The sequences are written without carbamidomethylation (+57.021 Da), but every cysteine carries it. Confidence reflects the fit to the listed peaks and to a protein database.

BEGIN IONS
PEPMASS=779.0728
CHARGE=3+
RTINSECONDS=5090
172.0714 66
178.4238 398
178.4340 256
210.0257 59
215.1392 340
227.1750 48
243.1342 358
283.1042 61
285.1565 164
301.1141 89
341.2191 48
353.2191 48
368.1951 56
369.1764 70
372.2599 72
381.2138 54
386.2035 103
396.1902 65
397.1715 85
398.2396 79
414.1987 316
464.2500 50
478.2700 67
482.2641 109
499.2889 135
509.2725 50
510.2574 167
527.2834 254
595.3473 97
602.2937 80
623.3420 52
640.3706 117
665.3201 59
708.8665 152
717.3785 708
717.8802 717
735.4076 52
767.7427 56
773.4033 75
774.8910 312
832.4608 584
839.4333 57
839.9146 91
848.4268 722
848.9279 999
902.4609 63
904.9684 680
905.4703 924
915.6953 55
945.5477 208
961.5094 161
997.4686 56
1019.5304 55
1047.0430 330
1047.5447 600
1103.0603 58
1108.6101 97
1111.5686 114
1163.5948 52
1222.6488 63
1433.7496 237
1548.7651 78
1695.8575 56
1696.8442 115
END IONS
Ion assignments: y4 (478.2700); y6 +KE (735.4076); y7 +P (832.4608); y8 +L (945.5477); y9 +Y (1108.6101); y10 +N (1222.6488); y12 +PN (1433.7496); y12++ (717.3785); y13 +D (1548.7651); y13++ (774.8910); y14 +F (1695.8575); y14++ (848.4268); y15++ +I (904.9684); y16++ +L (961.5094); y18++ +GN (1047.0430); y19++ +E (1111.5686); b2 +IE (243.1342); b4 +GN (414.1987); b5 +L (527.2834); b6 +I (640.3706); b8 +FD (902.4609); y12-NH3++ (708.8665); y14-NH3++ (839.9146); y19-NH3++ (1103.0603); b4-H2O (396.1902); b4-NH3 (397.1715); b5-H2O (509.2725); b5-NH3 (510.2574); b6-NH3 (623.3420); a2 (215.1392); a4 (386.2035); a5 (499.2889); parent-NH3+++ (773.4033); int GN (172.0714); int LI (227.1750); int EGN-H2O (283.1042); int GNL (285.1565); int EGN (301.1141); int NLI (341.2191); int GNLI (398.2396); int PNNYL (602.2937); y12++ M+1 (717.8802); y14++ M+1 (848.9279); y15++ M+1 (905.4703); y18++ M+1 (1047.5447)
Possible peptides: {"IEGNLIFDPNNYLPKESMLK": "99%"}
Mods: none
Molecular formula: C106H167N25O32S
Mass error: +1.5 ppm
Bonds covered: 13 of 19
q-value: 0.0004
Protein: Apolipoprotein B-100 (APOB, P04114)
Residues whose order the peaks leave open: G3-N4, P9-N10, K15-E16, S17-K20

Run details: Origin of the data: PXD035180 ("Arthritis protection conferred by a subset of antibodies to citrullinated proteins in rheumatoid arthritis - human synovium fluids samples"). Sample species: Homo sapiens. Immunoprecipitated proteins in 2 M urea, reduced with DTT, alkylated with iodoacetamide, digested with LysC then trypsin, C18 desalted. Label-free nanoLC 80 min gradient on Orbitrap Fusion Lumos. Cleaved with trypsin. Tandem mass spectra were obtained on Orbitrap Fusion Lumos by means of HCD fragmentation.